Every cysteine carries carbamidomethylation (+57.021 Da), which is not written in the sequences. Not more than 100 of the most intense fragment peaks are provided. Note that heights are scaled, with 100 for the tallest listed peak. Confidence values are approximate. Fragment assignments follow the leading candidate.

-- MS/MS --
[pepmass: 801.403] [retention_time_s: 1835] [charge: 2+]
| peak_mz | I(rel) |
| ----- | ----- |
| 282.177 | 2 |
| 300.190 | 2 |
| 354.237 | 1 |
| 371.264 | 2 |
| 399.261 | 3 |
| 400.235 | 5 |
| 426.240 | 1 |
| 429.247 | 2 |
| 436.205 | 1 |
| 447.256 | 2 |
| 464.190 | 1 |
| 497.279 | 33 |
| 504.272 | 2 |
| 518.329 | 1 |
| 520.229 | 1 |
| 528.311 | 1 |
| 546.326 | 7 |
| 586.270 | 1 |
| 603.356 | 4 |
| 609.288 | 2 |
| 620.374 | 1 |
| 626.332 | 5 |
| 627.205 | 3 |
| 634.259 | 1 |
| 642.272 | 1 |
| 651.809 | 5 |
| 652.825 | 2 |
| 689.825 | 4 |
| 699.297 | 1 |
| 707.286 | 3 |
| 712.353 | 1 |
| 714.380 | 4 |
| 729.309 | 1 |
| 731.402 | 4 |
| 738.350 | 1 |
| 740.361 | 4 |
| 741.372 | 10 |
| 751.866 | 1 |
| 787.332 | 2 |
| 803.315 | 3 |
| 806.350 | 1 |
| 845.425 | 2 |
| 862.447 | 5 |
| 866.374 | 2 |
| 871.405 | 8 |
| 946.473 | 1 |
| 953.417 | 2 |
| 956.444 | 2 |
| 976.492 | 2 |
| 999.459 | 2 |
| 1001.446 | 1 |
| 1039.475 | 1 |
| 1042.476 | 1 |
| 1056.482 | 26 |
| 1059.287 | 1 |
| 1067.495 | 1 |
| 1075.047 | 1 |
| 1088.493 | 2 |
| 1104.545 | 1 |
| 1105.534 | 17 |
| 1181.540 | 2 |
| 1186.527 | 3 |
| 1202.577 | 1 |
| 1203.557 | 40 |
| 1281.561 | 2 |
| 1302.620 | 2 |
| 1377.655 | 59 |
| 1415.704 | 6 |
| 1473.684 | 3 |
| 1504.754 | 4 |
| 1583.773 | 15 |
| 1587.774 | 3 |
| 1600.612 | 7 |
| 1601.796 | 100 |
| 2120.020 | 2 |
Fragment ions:
400.235 y4+
497.279 y5+ +P
626.332 y6+ +E
740.361 y7+ +N
871.405 y8+ +M
436.205 y8++
999.459 y9+ +Q
1056.482 y10+ +G
1203.557 y11+ +F
1302.620 y12+ +V
651.809 y12++
1415.704 y13+ +L
751.866 y14++ +S
300.190 b3+ +VSL
399.261 b4+ +V
546.326 b5+ +F
603.356 b6+ +G
731.402 b7+ +Q
862.447 b8+ +M
976.492 b9+ +N
1105.534 b10+ +E
1202.577 b11+ +P
609.288 y6-NH3+
1039.475 y10-NH3+
520.229 y10-NH3++
1186.527 y11-NH3+
282.177 b3-H2O+
528.311 b5-H2O+
714.380 b7-NH3+
845.425 b8-NH3+
1088.493 b10-NH3+
371.264 a4+
518.329 a5+
1601.796 precursor+
447.256 internal-SLVF
Assignment: VSLVFGQMNEPPGAR - 99%
Modified residues: none
Chemical formula: C70H112N20O21S
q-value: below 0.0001
Source protein: ATP synthase subunit beta (PDIGIT_LOCUS4140, A0A9W4U8R2)
Position in protein: 251-265
Taxon: Periconia digitata
Residues whose order the peaks leave open: P12-R15

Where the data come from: This one is from Periconia digitata. Conditions of this sample: strain: Y3 (CNCM I-4278); material: mycelium. The proteins underwent trypsin digestion. MS/MS acquired on timsTOF Pro.